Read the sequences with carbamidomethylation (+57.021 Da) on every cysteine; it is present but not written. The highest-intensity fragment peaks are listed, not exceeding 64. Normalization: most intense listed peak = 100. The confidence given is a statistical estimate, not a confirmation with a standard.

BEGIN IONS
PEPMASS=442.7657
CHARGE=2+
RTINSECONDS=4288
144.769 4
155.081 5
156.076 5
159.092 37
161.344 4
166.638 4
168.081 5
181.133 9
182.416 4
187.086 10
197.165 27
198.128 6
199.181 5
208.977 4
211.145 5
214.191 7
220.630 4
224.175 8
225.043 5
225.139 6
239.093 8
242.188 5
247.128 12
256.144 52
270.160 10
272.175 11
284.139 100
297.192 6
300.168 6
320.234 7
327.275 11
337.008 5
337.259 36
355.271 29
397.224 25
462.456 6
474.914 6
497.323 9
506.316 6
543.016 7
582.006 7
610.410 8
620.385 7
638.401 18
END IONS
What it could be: {"KLLPWLD": "low"}
Neutral mass: 883.517 Da
Fragment assignments: 159.092 [immonium W] | 337.259 [b3-H2O] | 355.271 [b3] | 397.224 [internal LPW] | 638.401 [b5] | 247.128 [y2] | 327.275 [a3] | 610.410 [a5] | 224.175 [b2-H2O] | 620.385 [b5-H2O] | 214.191 [a2] | 242.188 [b2]

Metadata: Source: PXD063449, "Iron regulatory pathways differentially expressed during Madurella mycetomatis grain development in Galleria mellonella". The sample is from Madurella mycetomatis. Mycelia grown 7 days in iron-deplete medium, ground in liquid nitrogen, SDS lysis, FASP tryptic digest; 250 ng peptides on Dionex RSLCnano with Q Exactive, 2 h 13 min gradient, Top15 DDA; Proteome Discoverer search. The sample: strain: MM55; material: mycelia; treatment: iron limitation; time: 7 days; medium: iron-deplete yeast nitrogen base with glucose and glutamine, pH 6.5; extract: SDS lysate, FASP tryptic digest. Digestion of the proteins employed trypsin. Mass spectrometer Q Exactive, fragmentation HCD.